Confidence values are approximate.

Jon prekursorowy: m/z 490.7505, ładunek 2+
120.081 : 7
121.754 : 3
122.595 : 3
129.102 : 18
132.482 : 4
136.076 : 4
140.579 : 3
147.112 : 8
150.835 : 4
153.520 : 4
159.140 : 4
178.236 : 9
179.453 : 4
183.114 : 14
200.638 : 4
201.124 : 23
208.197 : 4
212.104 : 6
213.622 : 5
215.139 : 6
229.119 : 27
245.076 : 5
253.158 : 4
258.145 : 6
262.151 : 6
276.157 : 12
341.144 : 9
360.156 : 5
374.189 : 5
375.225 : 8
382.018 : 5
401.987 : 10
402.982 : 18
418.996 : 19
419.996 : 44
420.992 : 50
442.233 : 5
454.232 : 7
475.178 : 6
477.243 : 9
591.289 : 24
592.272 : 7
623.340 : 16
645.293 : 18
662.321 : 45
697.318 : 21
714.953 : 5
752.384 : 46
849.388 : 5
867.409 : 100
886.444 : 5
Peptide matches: {"LDETFVEK": "98%"}
Modified residues: none
Elemental formula: C44H69N9O16
Theoretical neutral mass: 979.4862 Da
Explained intensity: 40%
Bond coverage: 6 of 7
Observed mass: 979.486 Da
Order taken from the database: T4-F5
Marked peaks: 867.409 = y7, 752.384 = y6, 229.119 = b2, 201.124 = a2, 129.102 = y1-H2O, 623.340 = y5, 276.157 = y2, 375.225 = y3, 147.112 = y1, 120.081 = immonium F, 258.145 = y2-H2O

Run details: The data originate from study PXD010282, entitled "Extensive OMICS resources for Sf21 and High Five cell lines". The study covers Spodoptera frugiperda and Trichoplusia ni. Recorded for this sample: strain: High Five; material: cells; extract: tryptic peptides, high pH reversed-phase prefractionated; method: MaxQuant Andromeda peak list, HCD FTMS. The digestion used trypsin. Where isotope peaks gave a fragment's charge, it was converted to its singly charged m/z.